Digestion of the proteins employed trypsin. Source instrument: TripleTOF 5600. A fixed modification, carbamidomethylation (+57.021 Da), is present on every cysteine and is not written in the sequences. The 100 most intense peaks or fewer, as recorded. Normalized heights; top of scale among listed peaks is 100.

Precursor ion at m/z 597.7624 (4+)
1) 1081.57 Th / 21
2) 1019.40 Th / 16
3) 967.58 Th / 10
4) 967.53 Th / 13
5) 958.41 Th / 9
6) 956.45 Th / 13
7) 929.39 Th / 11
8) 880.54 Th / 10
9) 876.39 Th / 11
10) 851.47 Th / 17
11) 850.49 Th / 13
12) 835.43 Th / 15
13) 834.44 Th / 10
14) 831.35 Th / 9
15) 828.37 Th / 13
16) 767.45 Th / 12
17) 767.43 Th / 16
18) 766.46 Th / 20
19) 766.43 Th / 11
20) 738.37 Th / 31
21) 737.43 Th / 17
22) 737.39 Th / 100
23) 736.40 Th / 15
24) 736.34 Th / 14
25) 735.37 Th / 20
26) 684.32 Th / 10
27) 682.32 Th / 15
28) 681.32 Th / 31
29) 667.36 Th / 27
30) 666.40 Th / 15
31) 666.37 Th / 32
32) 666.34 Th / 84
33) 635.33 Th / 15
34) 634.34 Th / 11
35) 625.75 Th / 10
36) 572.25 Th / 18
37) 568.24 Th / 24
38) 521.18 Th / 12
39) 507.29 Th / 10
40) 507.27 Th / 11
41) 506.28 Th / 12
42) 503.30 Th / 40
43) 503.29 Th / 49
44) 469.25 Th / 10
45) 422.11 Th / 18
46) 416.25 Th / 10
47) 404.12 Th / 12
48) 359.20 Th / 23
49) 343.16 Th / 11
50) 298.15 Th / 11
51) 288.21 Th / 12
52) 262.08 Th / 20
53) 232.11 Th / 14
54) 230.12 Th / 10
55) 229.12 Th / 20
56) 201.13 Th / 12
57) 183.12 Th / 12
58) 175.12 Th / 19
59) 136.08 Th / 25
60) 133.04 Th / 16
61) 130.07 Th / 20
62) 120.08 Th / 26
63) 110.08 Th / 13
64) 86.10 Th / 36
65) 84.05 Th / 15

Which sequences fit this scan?
CTCVGNGRGEWTCIAYSQLR [high]

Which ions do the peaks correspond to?
175.12 (y1), 288.21 (y2), 416.25 (y3), 503.29 (y4), 666.37 (y5), 737.39 (y6), 850.49 (y7), 262.08 (b2), 422.11 (b3), 521.18 (b4), 133.04 (a1), 86.10 (immonium L/I), 136.08 (immonium Y)

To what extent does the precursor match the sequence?
The calculated value is m/z 597.7715, and the resulting error is -15.2 ppm.

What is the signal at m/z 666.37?
The m/z 666.37 peak is y5, meaning the last 5 residues (YSQLR), charge 1+.

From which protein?
Fibronectin (FN1, P02751), residues 496 to 515.